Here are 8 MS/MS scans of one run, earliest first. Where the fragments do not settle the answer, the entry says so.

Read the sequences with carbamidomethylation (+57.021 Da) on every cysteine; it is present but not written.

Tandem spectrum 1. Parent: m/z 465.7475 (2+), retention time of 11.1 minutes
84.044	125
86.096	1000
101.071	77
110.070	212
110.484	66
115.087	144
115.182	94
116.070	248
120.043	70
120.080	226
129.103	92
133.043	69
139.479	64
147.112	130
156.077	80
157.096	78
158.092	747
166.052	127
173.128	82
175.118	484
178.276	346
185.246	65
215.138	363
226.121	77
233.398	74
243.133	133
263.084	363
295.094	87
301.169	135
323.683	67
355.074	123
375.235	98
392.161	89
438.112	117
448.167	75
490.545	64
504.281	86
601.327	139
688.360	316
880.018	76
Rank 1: LESPESLR
Conf.: 98%
Modified residues: none | Formula: C39H67N11O15 | Share of listed intensity explained: 50%
Assignments:
84.04 → E-H2O immonium
86.10 → L/I immonium
158.09 → y1-NH3+
175.12 → y1+
215.14 → a2+
243.13 → b2+
301.17 → y5++
375.24 → y3+
601.33 → y5+
688.36 → y6+

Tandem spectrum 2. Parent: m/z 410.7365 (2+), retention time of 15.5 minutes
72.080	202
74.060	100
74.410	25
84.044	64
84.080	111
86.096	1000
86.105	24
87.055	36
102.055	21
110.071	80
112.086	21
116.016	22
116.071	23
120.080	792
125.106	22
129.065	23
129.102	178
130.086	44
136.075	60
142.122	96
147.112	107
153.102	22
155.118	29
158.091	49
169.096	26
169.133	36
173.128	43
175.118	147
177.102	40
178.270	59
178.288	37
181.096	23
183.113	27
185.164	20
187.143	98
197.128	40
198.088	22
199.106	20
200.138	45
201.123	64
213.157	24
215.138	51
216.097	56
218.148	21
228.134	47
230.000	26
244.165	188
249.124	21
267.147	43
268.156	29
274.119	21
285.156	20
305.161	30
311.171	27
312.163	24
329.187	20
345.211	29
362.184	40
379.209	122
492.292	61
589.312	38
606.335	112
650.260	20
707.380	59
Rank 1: ITNLGFR
Conf.: 99%
Modified residues: none | Formula: C37H61N11O10 | Share of listed intensity explained: 60% | Species: Homo sapiens
Assignments:
74.06 → T immonium
86.10 → L/I immonium
87.06 → N immonium
112.09 → R-NH3 immonium
120.08 → F immonium
158.09 → y1-NH3+
175.12 → y1+
187.14 → a2+
197.13 → b2-H2O+
198.09 → int. TN-H2O
200.14 → int. NL-CO
215.14 → b2+
216.10 → int. TN
228.13 → int. NL
285.16 → int. NLG
305.16 → y2-NH3+
311.17 → b3-H2O+
362.18 → y3-NH3+
379.21 → y3+
492.29 → y4+
589.31 → y5-NH3+
606.34 → y5+
707.38 → y6+

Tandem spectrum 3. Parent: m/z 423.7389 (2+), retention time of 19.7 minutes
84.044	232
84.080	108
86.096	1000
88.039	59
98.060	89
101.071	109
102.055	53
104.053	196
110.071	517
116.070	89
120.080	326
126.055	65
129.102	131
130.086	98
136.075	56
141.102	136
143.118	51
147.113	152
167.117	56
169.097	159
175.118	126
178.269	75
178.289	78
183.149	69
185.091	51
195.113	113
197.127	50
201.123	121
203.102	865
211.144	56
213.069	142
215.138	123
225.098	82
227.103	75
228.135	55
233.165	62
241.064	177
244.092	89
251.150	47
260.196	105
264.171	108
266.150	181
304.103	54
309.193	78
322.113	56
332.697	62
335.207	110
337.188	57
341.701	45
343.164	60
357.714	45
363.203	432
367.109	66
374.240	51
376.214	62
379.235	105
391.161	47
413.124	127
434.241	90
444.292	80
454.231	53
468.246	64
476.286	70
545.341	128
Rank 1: APLPPPAPS
Conf.: 90%
Modified residues: none | Formula: C40H63N9O11 | Share of listed intensity explained: 38%
Assignments:
86.10 → L/I immonium
88.04 → y1-H2O+
141.10 → a2+
169.10 → b2+
185.09 → y2-H2O+
203.10 → y2+
264.17 → b3-H2O+
266.15 → int. PPA
363.20 → int. PPPA
379.24 → b4+
468.25 → y5+
476.29 → b5+

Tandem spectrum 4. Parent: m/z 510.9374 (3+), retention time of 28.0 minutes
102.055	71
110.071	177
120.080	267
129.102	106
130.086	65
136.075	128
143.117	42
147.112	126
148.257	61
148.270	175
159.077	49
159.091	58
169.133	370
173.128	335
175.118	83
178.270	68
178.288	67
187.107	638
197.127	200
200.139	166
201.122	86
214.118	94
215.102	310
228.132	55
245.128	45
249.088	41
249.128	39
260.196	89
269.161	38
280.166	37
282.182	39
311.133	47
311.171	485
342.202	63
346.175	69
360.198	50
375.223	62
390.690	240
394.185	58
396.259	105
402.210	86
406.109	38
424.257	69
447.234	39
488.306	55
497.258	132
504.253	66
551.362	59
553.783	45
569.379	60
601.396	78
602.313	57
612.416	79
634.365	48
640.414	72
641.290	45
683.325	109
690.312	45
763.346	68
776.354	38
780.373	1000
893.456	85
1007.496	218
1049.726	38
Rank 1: DVIPVNLPGEHGQR
Conf.: 99%
Modified residues: none | Formula: C66H107N21O21 | Share of listed intensity explained: 61% | Species: Homo sapiens
Assignments:
102.06 → E immonium
110.07 → H immonium
169.13 → int. PV-CO
175.12 → y1+
187.11 → a2+
197.13 → int. PV
200.14 → int. NL-CO
214.12 → int. VN
215.10 → b2+
228.13 → int. NL
249.13 → y4++
311.17 → int. PVN
360.20 → y3+
390.69 → y7++
424.26 → int. IPVN
447.23 → y8++
497.26 → y4+
504.25 → y9++
553.78 → y10++
602.31 → y11++
683.33 → y6+
763.35 → y7-NH3+
780.37 → y7+
893.46 → y8+
1007.50 → y9+

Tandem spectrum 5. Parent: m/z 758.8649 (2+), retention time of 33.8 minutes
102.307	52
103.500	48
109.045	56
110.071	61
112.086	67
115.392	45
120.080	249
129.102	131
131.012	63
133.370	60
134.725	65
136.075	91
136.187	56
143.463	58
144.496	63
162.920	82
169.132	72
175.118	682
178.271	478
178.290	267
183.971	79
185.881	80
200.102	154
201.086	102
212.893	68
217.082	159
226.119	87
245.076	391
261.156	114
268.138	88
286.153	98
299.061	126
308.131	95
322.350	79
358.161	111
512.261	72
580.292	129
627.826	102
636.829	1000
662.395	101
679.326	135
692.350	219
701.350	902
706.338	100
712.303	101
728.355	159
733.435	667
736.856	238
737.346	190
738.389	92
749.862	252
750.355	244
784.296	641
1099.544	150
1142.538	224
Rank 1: DEISTTDAIFVQR plus a sodium ion in place of a proton (+21.982 Da), site not determined
Conf.: 90%
Species: Homo sapiens
Assignments:
112.09 → R-NH3 immonium
120.08 → F immonium
175.12 → y1+
217.08 → a2+
245.08 → b2+
286.15 → y2-NH3+
358.16 → b3+
580.29 → y10++
627.83 → y11-H2O++
636.83 → y11++
662.40 → y5+
692.35 → y12-H2O++
701.35 → y12++
733.44 → y6+
749.86 → p-H2O++
750.36 → p-NH3++
784.30 → b7+
1142.54 → y10-NH3+

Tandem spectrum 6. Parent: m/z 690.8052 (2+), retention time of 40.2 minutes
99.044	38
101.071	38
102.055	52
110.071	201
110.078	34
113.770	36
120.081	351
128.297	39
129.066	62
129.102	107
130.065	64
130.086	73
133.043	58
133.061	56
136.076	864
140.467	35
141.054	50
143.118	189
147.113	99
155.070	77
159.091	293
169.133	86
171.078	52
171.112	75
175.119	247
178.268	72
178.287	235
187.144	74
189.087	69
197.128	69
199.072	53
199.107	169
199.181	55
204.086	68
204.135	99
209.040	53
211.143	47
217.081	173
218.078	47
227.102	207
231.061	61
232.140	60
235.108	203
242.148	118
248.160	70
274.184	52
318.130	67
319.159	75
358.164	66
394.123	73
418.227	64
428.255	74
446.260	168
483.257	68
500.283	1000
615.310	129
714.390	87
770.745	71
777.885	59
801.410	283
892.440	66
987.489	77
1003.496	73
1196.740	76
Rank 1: DDYWSVDPLDR
Conf.: 99%
Modified residues: none | Formula: C61H85N15O22 | Share of listed intensity explained: 40% | Species: Homo sapiens
Assignments:
136.08 → Y immonium
159.09 → W immonium
175.12 → y1+
211.14 → int. PL
231.06 → b2+
394.12 → b3+
483.26 → y4-NH3+
500.28 → y4+
615.31 → y5+
801.41 → y7+
987.49 → y8+

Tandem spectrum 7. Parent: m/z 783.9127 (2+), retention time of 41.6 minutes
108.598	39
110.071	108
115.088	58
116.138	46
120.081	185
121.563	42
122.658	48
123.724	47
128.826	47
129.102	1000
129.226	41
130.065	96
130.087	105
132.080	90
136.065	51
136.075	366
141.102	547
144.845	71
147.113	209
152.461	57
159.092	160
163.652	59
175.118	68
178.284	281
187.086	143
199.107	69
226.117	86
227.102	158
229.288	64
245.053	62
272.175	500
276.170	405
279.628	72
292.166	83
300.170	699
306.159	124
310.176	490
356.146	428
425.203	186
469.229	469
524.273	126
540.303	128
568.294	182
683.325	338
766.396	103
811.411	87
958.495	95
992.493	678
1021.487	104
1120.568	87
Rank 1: LWFKPEELVDYK
Conf.: 99%
Modified residues: none | Formula: C77H111N15O20 | Share of listed intensity explained: 64% | Species: Homo sapiens
Assignments:
120.08 → F immonium
129.10 → y1-H2O+
130.09 → y1-NH3+
136.08 → Y immonium
147.11 → y1+
159.09 → W immonium
272.18 → a2+
292.17 → y2-H2O+
300.17 → b2+
310.18 → y2+
356.15 → int. PEE
425.20 → y3+
469.23 → int. PEEL
524.27 → y4+
568.29 → int. PEELV
683.33 → int. PEELVD
766.40 → y6+
992.49 → y8+

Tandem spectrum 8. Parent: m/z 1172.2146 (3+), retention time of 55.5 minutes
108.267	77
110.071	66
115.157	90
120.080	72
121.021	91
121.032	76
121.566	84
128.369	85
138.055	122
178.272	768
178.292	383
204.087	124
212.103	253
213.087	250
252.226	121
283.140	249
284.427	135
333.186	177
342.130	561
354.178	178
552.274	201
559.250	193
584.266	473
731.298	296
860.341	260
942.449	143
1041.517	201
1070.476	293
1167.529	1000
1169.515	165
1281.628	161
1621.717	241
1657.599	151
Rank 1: LGLGIDEDEVAAEEPNAAVPDEIPPLEGDED[Dehydrated]ASR
Conf.: 30%
Alternatives: LGLGIDEDEVAAEEPNAAVPDEIPPLEGDE[Dehydrated]DASR (5%)
The site of the modification is ambiguous.
Assignments (first sequence):
212.10 → int. PN
213.09 → int. PD
283.14 → int. PNA
333.19 → y3+
342.13 → int. PDE
354.18 → int. PNAA
559.25 → y5+
584.27 → y11++
731.30 → y7+
860.34 → y8+
942.45 → b9+
1041.52 → b10+
1070.48 → y10+
1167.53 → y11+
1621.72 → y15+

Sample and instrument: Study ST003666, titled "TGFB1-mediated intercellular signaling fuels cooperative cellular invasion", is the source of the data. Sample origin: Homo sapiens. Conditioned media from leader and follower cultures; label-free LC-MS/MS proteomics on Orbitrap Fusion Lumos, searched against human UniProtKB/Swiss-Prot. The sample: material: conditioned medium; strain: follower subpopulation. The proteins underwent trypsin digestion. MS instrument: Thermo Orbitrap Fusion Lumos Tribrid | fragmentation: HCD.